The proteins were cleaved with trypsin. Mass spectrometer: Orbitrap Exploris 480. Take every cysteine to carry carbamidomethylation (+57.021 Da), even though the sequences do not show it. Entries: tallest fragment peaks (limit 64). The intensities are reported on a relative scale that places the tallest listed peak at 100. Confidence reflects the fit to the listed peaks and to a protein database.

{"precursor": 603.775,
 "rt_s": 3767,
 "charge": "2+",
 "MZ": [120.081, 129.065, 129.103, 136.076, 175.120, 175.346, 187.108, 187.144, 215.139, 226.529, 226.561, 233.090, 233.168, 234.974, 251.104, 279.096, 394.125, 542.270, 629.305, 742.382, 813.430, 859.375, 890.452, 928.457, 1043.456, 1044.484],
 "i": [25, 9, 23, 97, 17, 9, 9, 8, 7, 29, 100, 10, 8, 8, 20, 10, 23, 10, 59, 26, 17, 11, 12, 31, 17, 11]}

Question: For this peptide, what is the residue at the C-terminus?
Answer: R, that is, arginine.

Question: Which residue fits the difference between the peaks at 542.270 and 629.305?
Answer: For a gap of 87.035, the match is serine (S), with residue mass 87.032.

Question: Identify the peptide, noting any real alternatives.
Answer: YDDAISGYFR [99%]

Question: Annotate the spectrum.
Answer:
  136.076 imm(Y)
  629.305 y(5)
  928.457 y(8)
  742.382 y(6)
  120.081 imm(F)
  394.125 b(3)
  251.104 a(2)
  175.120 y(1)
  813.430 y(7)
  279.096 b(2)
  542.270 y(4)

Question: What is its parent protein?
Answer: AICARFT/IMPCHase bienzyme (DAEQUDRAFT_744588, A0A165RIX0, Daedalea quercina), residues 183 to 192 (other genes whose proteins hold it: 1).

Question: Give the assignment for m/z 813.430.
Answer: m/z 813.430 is y(7): the last 7 residues (AISGYFR), charge 1+.

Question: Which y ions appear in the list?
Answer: y1, y4, y5, y6, y7 and y8.

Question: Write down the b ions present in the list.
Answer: b2 and b3.